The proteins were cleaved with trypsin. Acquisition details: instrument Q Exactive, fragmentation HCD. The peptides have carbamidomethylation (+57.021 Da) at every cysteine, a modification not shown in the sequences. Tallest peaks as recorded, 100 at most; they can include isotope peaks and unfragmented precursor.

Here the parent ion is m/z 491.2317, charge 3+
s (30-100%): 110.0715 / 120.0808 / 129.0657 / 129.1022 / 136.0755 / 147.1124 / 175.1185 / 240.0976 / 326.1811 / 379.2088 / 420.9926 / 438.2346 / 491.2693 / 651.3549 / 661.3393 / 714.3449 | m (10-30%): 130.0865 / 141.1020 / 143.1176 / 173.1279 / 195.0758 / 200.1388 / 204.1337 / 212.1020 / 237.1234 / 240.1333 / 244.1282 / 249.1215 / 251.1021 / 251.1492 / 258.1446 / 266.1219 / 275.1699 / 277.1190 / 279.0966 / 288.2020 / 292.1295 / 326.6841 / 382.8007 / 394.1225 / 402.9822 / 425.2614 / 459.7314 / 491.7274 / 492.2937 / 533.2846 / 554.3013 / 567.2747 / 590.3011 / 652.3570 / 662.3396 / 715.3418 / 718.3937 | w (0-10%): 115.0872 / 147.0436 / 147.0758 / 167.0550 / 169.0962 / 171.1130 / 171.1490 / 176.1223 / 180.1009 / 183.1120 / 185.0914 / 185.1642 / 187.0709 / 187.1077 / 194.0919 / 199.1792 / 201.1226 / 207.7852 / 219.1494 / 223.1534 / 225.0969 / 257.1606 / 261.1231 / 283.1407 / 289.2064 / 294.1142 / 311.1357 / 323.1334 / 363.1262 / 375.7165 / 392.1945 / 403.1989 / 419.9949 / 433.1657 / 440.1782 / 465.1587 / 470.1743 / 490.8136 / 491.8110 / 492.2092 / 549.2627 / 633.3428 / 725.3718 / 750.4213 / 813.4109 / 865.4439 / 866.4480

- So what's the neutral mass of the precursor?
  In daltons, 1470.673, from (m/z − 1.00728) × 3.

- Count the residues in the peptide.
  It contains 12 residues.

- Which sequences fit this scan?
  #1 EQADYDVPEHLR: near certain, 99%

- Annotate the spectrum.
  175.1185: y1 +R
288.2020: y2 +L
425.2614: y3 +H
554.3013: y4 +E
651.3549: y5 +P
326.1811: y5 2+
750.4213: y6 +V
375.7165: y6 2+
865.4439: y7 +D
633.3428: y5-H2O
240.0976: b2-H2O
311.1357: b3-H2O
394.1225: DYD internal
465.1587: ADYD internal
110.0715: H immonium
136.0755: Y immonium
176.1223: y1 isotope
289.2064: y2 isotope
326.6841: y5 2+ isotope
652.3570: y5 isotope
866.4480: y7 isotope

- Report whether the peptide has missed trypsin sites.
  Count: 0.

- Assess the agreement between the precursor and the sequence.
  The m/z should be 491.2319 in theory, so the error is -0.4 ppm.

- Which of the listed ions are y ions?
  y1, y2, y3, y4, y5, y6 and y7.

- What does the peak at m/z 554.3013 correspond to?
  m/z 554.3013 is due to y4, that is, the last 4 residues (EHLR), charge 1+.